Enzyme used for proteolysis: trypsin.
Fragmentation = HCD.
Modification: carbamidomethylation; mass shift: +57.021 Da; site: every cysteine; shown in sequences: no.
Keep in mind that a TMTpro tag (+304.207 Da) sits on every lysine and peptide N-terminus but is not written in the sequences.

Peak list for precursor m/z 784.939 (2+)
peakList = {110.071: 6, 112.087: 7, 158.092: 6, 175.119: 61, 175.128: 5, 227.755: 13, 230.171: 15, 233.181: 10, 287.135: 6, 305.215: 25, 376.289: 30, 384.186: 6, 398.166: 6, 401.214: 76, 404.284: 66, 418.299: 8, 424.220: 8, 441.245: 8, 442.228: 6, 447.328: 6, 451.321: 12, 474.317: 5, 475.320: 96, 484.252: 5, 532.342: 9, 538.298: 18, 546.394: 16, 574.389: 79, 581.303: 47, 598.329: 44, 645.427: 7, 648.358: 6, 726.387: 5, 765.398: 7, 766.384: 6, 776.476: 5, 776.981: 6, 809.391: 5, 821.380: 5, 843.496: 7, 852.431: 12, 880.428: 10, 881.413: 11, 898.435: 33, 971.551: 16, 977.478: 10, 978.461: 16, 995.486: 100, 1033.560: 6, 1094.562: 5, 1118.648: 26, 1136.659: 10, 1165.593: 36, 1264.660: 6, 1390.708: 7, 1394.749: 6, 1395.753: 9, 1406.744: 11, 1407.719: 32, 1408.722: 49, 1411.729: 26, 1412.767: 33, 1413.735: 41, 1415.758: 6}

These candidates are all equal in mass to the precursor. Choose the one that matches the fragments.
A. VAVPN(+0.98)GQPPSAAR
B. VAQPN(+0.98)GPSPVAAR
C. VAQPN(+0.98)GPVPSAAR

A: VAVPN(+0.98)GQPPSAAR. Matched b and y ion counts: 13 for A, 6 for B and 6 for C.

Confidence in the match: probable, 90%
Interpreted peaks: R-NH3 immonium 112.087, y1-NH3 158.092, y1 175.119, cleaved tag 305.215, a1 376.289, internal-PN(+0.98)GQ 398.166, b1 404.284, internal-PPSAA 424.220, a2 447.328, b2 475.320, y5-NH3 484.252, a3 546.394, b3 574.389, y6-NH3 581.303, y6 598.329, y7 726.387, y8-H2O 765.398, y8-NH3 766.384, b6 843.496, y9-H2O 880.428, y9-NH3 881.413, y9 898.435, b7 971.551, y10-H2O 977.478, y10-NH3 978.461, y10 995.486, y11 1094.562, y12 1165.593, b12 1394.749, b12 13C 1395.753